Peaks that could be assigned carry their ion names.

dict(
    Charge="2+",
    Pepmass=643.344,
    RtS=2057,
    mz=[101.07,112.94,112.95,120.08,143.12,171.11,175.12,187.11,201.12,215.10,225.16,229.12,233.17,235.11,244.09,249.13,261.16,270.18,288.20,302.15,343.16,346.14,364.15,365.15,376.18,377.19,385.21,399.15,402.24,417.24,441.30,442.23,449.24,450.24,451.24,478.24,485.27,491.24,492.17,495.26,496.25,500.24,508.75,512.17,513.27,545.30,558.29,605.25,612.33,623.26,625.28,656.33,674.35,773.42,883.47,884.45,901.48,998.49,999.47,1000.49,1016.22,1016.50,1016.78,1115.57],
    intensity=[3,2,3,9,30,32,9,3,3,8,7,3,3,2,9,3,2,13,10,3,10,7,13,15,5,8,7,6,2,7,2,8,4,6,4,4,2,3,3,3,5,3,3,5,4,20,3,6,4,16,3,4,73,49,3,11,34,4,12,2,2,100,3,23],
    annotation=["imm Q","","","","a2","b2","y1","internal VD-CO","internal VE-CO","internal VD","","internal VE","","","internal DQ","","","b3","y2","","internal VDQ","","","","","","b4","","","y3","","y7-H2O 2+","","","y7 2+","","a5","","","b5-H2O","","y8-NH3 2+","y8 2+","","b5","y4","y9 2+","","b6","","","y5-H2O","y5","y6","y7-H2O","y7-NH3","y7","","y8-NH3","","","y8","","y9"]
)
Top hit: GLVDQVEQELR 0.99
Modified residues: none | Chemical formula: C54H92N16O20 | Calculated monoisotopic mass: 1284.6674 Da | Share of listed intensity explained: 76% | Cleavages seen: 9 of 10 | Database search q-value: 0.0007 | Source protein: ATP synthase subunit delta (atpH, A0A1M6HNW3) | Observed mass: 1284.673 Da | Termini: one end was not made by the enzyme

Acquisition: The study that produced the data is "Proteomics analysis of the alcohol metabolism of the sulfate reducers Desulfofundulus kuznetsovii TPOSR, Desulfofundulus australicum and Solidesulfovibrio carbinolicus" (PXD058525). Recorded for this sample: organism: Desulfofundulus kuznetsovii; strain: TPOSR; material: cells; genotype: wild type; treatment: electron donor: butanol; dose: 5 mM; medium: sulfate basal medium with cobalt and vitamin B12; time: mid-exponential phase; setting: 55 °C. The protease here was trypsin. Acquisition details: instrument Orbitrap Exploris 480, fragmentation HCD.